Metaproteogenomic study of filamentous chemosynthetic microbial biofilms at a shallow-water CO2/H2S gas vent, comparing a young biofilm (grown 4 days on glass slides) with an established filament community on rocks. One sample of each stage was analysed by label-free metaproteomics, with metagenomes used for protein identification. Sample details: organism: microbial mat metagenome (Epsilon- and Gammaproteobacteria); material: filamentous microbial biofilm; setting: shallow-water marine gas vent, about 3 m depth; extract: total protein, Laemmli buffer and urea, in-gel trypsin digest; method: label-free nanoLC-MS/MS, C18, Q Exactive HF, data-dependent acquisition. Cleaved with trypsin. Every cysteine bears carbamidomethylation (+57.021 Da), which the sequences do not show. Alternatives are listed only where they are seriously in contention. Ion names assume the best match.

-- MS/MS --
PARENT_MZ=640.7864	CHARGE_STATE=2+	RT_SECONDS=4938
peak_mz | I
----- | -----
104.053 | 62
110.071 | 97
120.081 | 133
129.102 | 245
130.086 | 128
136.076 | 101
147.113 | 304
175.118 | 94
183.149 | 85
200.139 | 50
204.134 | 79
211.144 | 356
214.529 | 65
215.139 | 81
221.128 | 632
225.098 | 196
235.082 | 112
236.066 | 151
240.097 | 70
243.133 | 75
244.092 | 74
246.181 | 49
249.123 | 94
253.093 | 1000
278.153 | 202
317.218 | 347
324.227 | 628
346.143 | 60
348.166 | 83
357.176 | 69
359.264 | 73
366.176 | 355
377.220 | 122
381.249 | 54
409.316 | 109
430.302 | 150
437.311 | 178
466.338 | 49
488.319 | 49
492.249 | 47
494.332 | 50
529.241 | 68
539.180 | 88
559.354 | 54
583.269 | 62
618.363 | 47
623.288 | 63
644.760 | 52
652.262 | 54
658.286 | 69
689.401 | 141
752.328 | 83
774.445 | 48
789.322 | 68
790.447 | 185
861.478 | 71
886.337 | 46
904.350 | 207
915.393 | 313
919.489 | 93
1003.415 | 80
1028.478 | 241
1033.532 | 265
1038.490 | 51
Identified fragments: 147.11 = y1, 278.15 = y2, 377.22 = y3, 492.25 = y4, 623.29 = y5, 752.33 = y6, 915.39 = y7, 1028.48 = y8, 583.27 = y9^2, 253.09 = b2, 366.18 = b3, 529.24 = b4, 658.29 = b5, 789.32 = b6, 904.35 = b7, 1003.42 = b8, 129.10 = y1-H2O, 130.09 = y1-NH3, 235.08 = b2-H2O, 348.17 = b3-H2O, 886.34 = b7-H2O, 225.10 = a2, 346.14 = int MDV, 539.18 = int YEMD, 104.05 = immonium M, 110.07 = immonium H, 136.08 = immonium Y
Top hit: DHLYEMDVMK - almost certain
Molecular formula: C55H85N13O18S2
Calculated mass: 1279.5577 Da
Precursor error: +0.4 ppm
Explained intensity: 48%
Bonds covered: 9 of 9
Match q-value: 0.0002
Measured neutral mass: 1279.558 Da